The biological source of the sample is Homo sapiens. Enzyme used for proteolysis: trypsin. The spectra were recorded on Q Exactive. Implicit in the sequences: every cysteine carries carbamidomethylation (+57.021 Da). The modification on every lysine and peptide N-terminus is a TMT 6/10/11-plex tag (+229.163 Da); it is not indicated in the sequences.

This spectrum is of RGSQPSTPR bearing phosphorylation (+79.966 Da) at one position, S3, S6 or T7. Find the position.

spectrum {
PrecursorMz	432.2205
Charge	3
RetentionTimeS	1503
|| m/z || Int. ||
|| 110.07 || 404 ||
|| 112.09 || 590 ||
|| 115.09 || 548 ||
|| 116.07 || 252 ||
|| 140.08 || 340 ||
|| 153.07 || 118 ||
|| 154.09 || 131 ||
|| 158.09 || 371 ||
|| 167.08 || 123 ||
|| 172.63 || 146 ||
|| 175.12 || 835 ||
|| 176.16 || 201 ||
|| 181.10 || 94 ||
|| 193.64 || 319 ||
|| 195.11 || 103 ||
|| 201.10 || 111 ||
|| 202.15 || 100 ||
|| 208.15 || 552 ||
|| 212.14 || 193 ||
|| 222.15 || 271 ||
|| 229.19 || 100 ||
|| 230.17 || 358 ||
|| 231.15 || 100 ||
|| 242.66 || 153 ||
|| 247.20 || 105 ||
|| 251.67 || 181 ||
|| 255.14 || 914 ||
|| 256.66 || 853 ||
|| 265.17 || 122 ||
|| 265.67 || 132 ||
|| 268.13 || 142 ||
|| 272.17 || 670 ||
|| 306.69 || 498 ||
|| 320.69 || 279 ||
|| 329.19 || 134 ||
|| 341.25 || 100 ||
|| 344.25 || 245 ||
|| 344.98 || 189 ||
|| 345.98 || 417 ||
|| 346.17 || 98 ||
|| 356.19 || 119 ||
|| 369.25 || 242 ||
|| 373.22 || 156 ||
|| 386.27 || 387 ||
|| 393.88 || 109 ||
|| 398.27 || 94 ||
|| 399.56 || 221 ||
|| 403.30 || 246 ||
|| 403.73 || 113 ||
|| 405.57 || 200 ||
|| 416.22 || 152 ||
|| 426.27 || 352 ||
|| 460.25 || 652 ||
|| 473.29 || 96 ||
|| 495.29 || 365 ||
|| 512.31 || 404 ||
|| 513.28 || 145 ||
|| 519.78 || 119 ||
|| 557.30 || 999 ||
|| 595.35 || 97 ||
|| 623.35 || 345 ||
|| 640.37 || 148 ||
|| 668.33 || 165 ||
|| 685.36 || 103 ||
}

y4 at 460.25, y5 at 557.30 and y6 at 685.36: consistent with S3, not with S6. Fits S3, not T7: y3 at 373.22, y4 at 460.25 and y5 at 557.30. The answer is S3, corresponding to RGS[+79.9663]QPSTPR.

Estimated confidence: high, 99%
Identified fragments:
112.09,immonium R-NH3
158.09,y1-NH3
175.12,y1
193.64,b1++
222.15,b2++
230.17,cleaved tag
255.14,y2-NH3
256.66,b3-H3PO4++
272.17,y2
320.69,b4-H3PO4++
356.19,y3-NH3
373.22,y3
386.27,b1
399.56,p-H3PO4+++
426.27,b2-NH3
460.25,y4
512.31,b3-H3PO4
557.30,y5
640.37,b4-H3PO4
668.33,y6-NH3
685.36,y6